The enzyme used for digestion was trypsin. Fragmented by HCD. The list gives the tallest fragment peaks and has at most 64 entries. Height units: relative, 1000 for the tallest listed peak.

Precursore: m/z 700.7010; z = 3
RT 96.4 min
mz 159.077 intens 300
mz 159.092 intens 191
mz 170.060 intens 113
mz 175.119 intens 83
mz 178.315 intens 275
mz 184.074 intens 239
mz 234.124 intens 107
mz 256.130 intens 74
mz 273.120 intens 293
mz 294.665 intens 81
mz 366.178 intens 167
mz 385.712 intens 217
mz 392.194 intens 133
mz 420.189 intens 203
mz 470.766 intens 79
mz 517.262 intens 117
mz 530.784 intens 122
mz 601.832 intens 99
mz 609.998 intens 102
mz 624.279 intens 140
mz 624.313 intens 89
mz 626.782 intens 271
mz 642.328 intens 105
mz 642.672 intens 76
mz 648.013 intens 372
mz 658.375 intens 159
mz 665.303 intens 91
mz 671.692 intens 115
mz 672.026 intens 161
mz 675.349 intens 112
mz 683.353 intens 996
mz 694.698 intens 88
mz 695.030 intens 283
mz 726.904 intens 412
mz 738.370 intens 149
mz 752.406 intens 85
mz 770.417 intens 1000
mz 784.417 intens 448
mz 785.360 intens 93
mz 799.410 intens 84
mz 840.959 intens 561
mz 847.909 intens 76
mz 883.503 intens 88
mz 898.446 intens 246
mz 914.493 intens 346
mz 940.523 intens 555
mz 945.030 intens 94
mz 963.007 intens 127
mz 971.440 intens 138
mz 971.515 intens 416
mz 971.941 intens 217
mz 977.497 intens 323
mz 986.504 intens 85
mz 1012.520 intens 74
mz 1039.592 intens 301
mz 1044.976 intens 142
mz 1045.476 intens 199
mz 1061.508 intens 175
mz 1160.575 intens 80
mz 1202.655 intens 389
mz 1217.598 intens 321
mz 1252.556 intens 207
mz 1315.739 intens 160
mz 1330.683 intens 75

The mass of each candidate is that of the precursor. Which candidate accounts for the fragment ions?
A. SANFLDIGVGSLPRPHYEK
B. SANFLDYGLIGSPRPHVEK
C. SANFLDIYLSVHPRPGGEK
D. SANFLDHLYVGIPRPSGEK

Answer: D
Per candidate, the matched b and y ions number 10 for A, 9 for B, 9 for C and 25 for D.

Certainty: 99%
Annotated peaks: 159.077 = b2, 273.120 = b3, 366.178 = LDH internal, 385.712 = y7^2, 392.194 = a4, 420.189 = b4, 470.766 = y9^2, 517.262 = y5, 601.832 = y11^2, 609.998 = y16^3, 624.313 = PRPSGE internal, 648.013 = y17^3, 658.375 = y12^2, 671.692 = y18^3, 672.026 = y18^3+i, 694.698 = p-H2O^3, 695.030 = p-NH3^3, 726.904 = y13^2, 752.406 = y7-H2O, 770.417 = y7, 784.417 = y14^2, 785.360 = b7, 883.503 = y8, 898.446 = b8, 914.493 = y16^2, 940.523 = y9, 963.007 = y17-NH3^2, 971.515 = y17^2, 977.497 = b18^2, 1039.592 = y10, 1061.508 = b9, 1160.575 = b10, 1202.655 = y11, 1217.598 = b11, 1315.739 = y12, 1330.683 = b12